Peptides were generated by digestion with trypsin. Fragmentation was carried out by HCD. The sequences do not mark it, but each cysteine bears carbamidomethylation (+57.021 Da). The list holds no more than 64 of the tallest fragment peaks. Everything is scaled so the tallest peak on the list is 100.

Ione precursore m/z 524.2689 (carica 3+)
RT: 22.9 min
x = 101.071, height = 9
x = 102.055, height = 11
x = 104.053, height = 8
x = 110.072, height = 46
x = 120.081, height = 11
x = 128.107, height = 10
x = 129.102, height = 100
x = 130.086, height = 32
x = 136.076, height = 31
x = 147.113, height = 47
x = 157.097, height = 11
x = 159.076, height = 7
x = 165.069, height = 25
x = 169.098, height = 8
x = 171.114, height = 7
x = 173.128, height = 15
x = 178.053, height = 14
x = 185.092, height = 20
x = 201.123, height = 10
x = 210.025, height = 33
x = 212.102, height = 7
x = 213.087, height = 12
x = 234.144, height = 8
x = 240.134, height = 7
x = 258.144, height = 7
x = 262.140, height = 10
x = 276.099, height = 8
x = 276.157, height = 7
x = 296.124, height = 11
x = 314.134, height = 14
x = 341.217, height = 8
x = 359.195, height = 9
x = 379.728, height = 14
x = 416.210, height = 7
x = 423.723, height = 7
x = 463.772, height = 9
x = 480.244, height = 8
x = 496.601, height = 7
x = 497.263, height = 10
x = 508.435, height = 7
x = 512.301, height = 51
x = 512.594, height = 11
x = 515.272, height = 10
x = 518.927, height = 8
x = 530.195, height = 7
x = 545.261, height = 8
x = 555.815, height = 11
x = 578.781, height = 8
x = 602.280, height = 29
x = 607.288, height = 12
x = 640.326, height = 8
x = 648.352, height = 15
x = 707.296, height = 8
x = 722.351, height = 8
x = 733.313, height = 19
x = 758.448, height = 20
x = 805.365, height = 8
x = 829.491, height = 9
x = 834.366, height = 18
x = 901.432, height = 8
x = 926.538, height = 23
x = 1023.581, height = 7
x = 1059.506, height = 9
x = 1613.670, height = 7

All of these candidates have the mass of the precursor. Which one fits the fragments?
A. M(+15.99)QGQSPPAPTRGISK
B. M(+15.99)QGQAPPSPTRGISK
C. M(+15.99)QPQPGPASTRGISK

It's A: M(+15.99)QGQSPPAPTRGISK.

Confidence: highly likely
Ion assignments: 101.071 imm. Q; 104.053 imm. M; 129.102 y1-H2O; 130.086 y1-NH3; 147.113 y1; 212.102 b2-CH4SO; 234.144 y2; 240.134 int. GIS-H2O; 258.144 int. GIS; 276.099 b2; 379.728 y7++; 463.772 y9++; 512.301 y10++; 530.195 b5-H2O; 555.815 y11++; 648.352 y13++; 758.448 y7; 829.491 y8; 926.538 y9; 1023.581 y10